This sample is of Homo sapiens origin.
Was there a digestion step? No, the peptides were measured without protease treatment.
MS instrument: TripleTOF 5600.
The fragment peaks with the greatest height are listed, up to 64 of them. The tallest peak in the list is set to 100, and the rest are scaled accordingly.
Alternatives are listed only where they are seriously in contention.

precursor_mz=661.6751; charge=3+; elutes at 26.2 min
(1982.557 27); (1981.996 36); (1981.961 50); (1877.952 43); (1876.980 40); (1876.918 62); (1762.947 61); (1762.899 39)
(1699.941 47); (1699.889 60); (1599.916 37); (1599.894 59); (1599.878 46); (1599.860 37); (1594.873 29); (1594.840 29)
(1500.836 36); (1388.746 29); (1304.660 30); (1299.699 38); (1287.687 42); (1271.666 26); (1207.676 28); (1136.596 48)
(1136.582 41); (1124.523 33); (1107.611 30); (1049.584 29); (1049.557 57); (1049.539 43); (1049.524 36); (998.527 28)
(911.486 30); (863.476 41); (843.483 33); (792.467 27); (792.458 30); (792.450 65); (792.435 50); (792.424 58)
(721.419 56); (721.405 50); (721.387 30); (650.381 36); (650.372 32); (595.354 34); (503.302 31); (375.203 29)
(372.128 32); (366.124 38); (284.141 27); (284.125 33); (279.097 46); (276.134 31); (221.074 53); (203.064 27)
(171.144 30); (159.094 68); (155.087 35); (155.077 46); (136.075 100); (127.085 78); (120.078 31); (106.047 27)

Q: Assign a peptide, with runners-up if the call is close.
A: GPEATWRLSKVQFVYDS
Est. probability: 99%

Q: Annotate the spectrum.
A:
| m/z | ion |
|---|---|
| 106.047 | y1 |
| 120.078 | immonium F |
| 127.085 | a2 |
| 136.075 | immonium Y |
| 155.077 | b2 |
| 159.094 | immonium W |
| 203.064 | y2-H2O |
| 221.074 | y2 |
| 284.125 | b3 |
| 366.124 | y3-H2O |
| 375.203 | internal-VQF |
| 503.302 | internal-KVQF |
| 911.486 | b8 |
| 998.527 | b9 |
| 1207.676 | b11-H2O |
| 1500.836 | b13 |
| 1599.860 | b14 |
| 1699.889 | y14 |
| 1762.947 | b15 |
| 1877.952 | b16 |

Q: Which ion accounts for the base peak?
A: The identity of the m/z 136.075 peak is immonium Y: the immonium ion of tyrosine.

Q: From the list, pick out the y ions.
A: y1, y2 and y14.

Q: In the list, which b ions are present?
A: b2, b3, b8, b9, b13, b14, b15 and b16.

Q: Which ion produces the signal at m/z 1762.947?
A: m/z 1762.947 = b15; the first 15 residues (GPEATWRLSKVQFVY), charge 1+.